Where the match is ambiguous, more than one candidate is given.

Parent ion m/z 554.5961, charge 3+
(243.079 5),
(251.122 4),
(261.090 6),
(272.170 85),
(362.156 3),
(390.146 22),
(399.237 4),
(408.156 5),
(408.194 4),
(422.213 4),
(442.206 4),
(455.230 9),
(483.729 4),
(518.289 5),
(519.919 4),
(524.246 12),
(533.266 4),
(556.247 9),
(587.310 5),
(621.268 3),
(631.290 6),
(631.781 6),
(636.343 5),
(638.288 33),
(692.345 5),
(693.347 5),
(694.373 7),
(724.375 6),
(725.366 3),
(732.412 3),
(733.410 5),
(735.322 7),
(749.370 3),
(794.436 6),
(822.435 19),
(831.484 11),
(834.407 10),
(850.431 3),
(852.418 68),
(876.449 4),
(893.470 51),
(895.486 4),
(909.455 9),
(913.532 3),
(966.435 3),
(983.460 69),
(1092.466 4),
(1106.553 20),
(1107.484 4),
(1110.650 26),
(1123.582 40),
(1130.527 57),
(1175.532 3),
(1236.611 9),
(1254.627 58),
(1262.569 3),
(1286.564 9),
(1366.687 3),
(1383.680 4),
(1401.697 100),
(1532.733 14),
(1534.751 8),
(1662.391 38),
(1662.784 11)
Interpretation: EMFMK[hydroxyisobutyryl]NAHVTDPR
Assignment confidence: probable, 90%
Not ruled out: n/a
Chemical formula: C71H112N20O22S2; Theoretical neutral mass: 1660.7701 Da; Precursor mass error: -2.2 ppm; Share of listed intensity explained: 46%; Source protein: NADH dehydrogenase [ubiquinone] 1 alpha subcomplex subunit 6 (Ndufa6, Q9CQZ5); Order not fixed by the main ion series: N6-A7, V9-T10, P12-R13
Matched peaks: y11 at 1401.697 | y2 at 272.170 | y10 at 1254.627 | y9 at 1123.582 | b10^2+ at 638.288 | b3-H2O at 390.146 | y9-NH3 at 1106.553 | y12 at 1532.733 | y8^2+ at 455.230 | y8 at 909.455 | y10-H2O at 1236.611 | b5-H2O at 735.322 | b2 at 261.090 | y6 at 724.375 | y5 at 587.310 | b3 at 408.156 | b2-H2O at 243.079 | y11-H2O^2+ at 692.345 | y11-H2O at 1383.680 | int NAHV at 422.213

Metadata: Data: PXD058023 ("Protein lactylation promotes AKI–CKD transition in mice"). The sample was obtained from Mus musculus. Recorded for this sample: material: kidney. Protease: trypsin. The measurements were made on timsTOF Pro. Note that fragments of known charge are reported as if singly charged.